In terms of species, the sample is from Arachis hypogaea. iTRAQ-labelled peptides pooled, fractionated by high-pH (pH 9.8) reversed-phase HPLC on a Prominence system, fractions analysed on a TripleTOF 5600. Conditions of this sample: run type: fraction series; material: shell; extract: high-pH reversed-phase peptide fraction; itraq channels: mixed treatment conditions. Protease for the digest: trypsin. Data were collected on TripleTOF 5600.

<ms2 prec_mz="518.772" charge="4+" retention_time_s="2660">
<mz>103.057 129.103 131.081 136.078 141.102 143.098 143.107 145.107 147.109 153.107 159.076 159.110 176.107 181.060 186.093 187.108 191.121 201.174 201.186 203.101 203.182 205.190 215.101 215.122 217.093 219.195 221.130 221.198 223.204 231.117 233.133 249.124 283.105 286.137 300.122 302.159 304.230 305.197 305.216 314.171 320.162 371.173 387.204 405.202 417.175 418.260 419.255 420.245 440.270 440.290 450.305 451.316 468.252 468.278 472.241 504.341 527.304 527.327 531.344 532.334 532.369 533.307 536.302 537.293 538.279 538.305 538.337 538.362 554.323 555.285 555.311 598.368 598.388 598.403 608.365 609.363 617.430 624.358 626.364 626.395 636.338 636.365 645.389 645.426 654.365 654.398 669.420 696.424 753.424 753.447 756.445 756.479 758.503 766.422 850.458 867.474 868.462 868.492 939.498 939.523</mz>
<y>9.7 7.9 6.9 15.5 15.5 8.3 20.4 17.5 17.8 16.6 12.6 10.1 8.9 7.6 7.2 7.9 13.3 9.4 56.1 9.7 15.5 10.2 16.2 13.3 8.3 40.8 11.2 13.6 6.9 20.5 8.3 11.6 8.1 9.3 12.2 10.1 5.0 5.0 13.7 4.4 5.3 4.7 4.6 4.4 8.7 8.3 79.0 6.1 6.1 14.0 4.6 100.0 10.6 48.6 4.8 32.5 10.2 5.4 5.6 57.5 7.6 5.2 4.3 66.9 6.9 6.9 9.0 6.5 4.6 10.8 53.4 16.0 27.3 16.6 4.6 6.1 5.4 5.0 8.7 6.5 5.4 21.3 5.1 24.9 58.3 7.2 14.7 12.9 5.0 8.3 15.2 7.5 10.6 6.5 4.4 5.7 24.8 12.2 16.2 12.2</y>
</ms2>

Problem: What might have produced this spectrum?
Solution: [iTRAQ8plex]-YSVVDAFTESAFK[iTRAQ8plex]
Chance of being right: 0.99

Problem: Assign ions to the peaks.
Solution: Y immonium (136.078), internal-VDA (286.137), internal-VVD (314.171), y1+ (451.316), b1+ (468.278), a2+ (527.304), b2-H2O+ (537.293), b2+ (555.311), y2+ (598.388), b3-H2O+ (636.365), b3+ (654.365), y3+ (669.420), b4+ (753.447), y4+ (756.445), b5-H2O+ (850.458), y5-H2O+ (867.474), b5+ (868.462), b6+ (939.498)

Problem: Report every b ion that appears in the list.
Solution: b1, b2, b3, b4, b5 and b6.